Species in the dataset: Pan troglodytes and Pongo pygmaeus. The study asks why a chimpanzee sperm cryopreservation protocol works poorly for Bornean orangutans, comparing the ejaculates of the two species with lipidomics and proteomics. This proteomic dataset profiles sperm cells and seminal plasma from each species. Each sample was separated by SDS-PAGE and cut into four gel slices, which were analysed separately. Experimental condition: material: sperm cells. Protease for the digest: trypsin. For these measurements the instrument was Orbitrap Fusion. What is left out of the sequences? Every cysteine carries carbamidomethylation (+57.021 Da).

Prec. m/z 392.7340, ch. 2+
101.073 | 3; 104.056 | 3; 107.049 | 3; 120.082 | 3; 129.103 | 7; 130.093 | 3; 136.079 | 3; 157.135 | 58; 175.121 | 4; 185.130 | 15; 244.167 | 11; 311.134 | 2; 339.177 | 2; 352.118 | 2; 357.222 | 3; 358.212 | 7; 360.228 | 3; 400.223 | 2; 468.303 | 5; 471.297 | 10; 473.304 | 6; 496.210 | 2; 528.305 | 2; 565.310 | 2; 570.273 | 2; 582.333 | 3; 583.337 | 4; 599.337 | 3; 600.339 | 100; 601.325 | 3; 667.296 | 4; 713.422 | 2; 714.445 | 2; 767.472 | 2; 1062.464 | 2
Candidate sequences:
- AIELNPK - very high, 99%
Chemical formula: C35H61N9O11
Monoisotopic mass: 783.4491 Da
Explained intensity: 75%
Neutral mass: 783.453 Da
Assignments: 129.103 (y1-H2O), 157.135 (a2), 185.130 (b2), 244.167 (y2), 357.222 (y6^2+), 358.212 (y3), 471.297 (y4), 582.333 (y5-H2O), 600.339 (y5), 713.422 (y6)